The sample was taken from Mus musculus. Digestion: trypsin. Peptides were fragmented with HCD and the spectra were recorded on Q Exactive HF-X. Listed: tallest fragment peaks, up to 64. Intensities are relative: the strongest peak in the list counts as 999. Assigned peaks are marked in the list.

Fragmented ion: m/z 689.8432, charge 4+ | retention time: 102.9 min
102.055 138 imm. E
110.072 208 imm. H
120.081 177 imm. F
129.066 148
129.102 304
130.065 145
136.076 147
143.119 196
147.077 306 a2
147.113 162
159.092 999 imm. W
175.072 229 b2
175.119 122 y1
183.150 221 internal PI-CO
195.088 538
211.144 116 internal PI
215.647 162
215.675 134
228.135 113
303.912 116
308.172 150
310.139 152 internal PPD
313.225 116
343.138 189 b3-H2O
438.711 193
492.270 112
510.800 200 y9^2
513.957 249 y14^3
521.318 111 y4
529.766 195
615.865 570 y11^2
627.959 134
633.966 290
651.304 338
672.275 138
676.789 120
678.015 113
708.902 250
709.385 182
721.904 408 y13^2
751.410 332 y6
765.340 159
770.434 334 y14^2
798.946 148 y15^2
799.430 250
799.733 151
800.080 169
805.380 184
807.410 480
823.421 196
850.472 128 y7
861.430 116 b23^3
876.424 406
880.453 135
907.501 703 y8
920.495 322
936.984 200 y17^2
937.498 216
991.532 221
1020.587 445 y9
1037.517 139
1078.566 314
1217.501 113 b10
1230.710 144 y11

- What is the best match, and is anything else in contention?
  SSWWTHVEM[Oxidation]GPPDPILGVTEAFKR - 0.99

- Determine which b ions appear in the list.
  b2, b10 and b23.

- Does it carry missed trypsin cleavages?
  After K23; 1 in total.

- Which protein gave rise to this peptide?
  Aspartate aminotransferase, mitochondrial (Got2, P05202), residues 30 to 53.

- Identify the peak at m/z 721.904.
  The peak at m/z 721.904 is assigned to y13^2, which represents the last 13 residues (PDPILGVTEAFKR), charge 2+.